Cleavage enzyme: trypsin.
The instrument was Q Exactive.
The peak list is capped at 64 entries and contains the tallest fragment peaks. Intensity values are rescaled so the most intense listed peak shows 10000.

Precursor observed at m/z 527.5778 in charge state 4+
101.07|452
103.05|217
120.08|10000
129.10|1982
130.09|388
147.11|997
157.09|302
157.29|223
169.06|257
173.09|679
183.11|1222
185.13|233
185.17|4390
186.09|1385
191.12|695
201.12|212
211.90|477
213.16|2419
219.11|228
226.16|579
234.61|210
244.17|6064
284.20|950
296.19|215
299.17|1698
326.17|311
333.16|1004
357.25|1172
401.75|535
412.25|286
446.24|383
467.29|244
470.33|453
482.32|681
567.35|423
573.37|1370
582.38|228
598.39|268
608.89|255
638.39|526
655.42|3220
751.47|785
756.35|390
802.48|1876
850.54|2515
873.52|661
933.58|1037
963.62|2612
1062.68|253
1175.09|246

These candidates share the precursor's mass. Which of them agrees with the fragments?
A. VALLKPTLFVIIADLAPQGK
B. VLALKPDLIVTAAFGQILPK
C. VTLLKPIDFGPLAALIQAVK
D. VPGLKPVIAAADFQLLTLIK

B: VLALKPDLIVTAAFGQILPK. Matching the b and y ions to the spectrum gives 3 for A, 16 for B, 2 for C and 1 for D.

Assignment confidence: confident, 99%
Assignments:
- 101.07: imm(Q)
- 120.08: imm(F)
- 129.10: y1-H2O
- 130.09: y1-NH3
- 147.11: y1
- 173.09: int TA
- 183.11: int VT-H2O
- 185.13: int LA
- 185.17: a2
- 186.09: int GQ
- 191.12: int AF-CO
- 201.12: int VT
- 213.16: b2
- 219.11: int AF
- 226.16: y2-H2O
- 244.17: y2
- 284.20: b3
- 299.17: int GQI
- 326.17: int PDL
- 333.16: int FGQ
- 357.25: y3
- 401.75: y7++
- 412.25: int GQIL
- 446.24: int FGQI
- 470.33: y4
- 482.32: b9++
- 573.37: b11-H2O++
- 582.38: b11++
- 598.39: y5
- 608.89: b12-H2O++
- 638.39: y6-NH3
- 655.42: y6
- 802.48: y7
- 850.54: b8
- 873.52: y8
- 963.62: b9
- 1062.68: b10